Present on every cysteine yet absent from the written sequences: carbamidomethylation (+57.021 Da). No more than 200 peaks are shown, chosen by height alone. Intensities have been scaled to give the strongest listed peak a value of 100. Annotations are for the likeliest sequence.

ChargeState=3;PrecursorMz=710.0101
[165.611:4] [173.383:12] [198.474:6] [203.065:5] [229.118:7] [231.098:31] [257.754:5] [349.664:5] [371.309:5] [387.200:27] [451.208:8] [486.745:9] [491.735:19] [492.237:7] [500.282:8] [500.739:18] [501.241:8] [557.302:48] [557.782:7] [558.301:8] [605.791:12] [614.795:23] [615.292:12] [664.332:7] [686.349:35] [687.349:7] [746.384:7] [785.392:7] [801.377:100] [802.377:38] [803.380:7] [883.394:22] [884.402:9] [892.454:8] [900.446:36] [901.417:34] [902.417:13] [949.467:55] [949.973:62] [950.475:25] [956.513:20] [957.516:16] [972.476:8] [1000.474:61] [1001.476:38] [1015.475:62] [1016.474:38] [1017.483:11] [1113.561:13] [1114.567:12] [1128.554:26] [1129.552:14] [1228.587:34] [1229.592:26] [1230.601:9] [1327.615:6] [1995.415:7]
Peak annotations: 801.377 = y7, 1015.475 = y9, 949.973 = b18^2 13C, 1000.474 = b10, 949.467 = b18^2, 557.302 = y5, 1001.476 = b10 13C, 802.377 = y7 13C, 1016.474 = y9 13C, 900.446 = y8, 686.349 = y6, 1228.587 = b12, 231.098 = y2, 387.200 = y3, 1128.554 = y10, 1229.592 = b12 13C, 950.475 = b18^2 13C2, 614.795 = b12^2, 883.394 = b9-H2O, 491.735 = b10-H2O^2, 500.739 = b10^2, 1129.552 = y10 13C, 1113.561 = b11, 605.791 = b12-H2O^2, 1114.567 = b11 13C, 615.292 = b12^2 13C, 1017.483 = y9 13C2, 1230.601 = b12 13C2, 884.402 = b9-H2O 13C, 451.208 = b9^2, 500.282 = y4, 558.301 = y5 13C, 972.476 = a10, 501.241 = b10^2 13C, 229.118 = internal LD, 492.237 = b10-H2O^2 13C, 664.332 = b13^2, 687.349 = y6 13C, 803.380 = y7 13C2, 203.065 = b2
Suggested sequence: DSEGRPTGTVLDVDEGIRPD
Assignment confidence: 99%
Elemental formula: C87H142N26O36; Precursor error: +0.2 ppm; Bonds covered: 11 of 19; Protein: Beta-ketoadipyl-CoA thiolase (pcaF1, A0A0D8FWB8); Stretches of unproven order: D1-S2, E3-T9, P19-D20

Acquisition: The sample was obtained from Ferrimicrobium acidiphilum DSM 19497. Recorded for this sample: strain: DSM 19497; material: cells. The sample was digested using trypsin. Which instrument and fragmentation? Orbitrap Fusion and HCD.